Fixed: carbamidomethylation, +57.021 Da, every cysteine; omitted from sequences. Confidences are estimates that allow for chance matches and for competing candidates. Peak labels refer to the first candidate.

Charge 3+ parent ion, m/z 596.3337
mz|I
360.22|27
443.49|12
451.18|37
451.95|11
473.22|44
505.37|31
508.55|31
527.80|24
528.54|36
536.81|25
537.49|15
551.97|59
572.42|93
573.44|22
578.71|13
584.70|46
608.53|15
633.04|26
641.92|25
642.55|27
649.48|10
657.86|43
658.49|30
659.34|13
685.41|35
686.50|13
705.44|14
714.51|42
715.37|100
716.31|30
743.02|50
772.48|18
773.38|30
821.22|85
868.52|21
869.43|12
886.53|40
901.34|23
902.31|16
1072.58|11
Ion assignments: 360.22: y4, 451.18: b7^2, 473.22: y5, 505.37: b4, 508.55: b8^2, 527.80: y10-H2O^2, 536.81: y10^2, 551.97: b9^2, 572.42: y6, 573.44: y6 M+1, 608.53: b10^2, 633.04: y12-H2O^2, 641.92: y12^2, 657.86: b11^2, 685.41: y7, 686.50: y7 M+1, 705.44: b12-H2O^2, 714.51: b12^2, 715.37: b6, 716.31: b6 M+1, 743.02: b13^2, 772.48: y8, 773.38: y14^2, 821.22: b15^2, 868.52: y9-H2O, 869.43: y9-H2O M+1, 886.53: y9, 901.34: b7, 902.31: b7 M+1, 1072.58: y10
ID: NKFDPLWNSLVIGGVK
How sure: confident, 99%
PTMs: none; Elemental formula: C84H131N21O22; Calculated mass: 1785.9778 Da; Explained intensity: 83%; Stretches of unproven order: N1-K2, F3-D4, P5-L6, G14-V15

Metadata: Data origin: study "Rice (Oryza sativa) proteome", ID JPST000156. The sample under study is from Oryza sativa. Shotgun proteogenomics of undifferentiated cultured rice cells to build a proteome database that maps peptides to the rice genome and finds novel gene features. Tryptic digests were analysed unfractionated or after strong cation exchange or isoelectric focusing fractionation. Conditions of this sample: material: undifferentiated cultured cells; extract: tryptic digest. Proteolytic enzyme: trypsin. Spectra were acquired on LTQ Orbitrap. The fragment scans are low resolution (about ±0.5 m/z).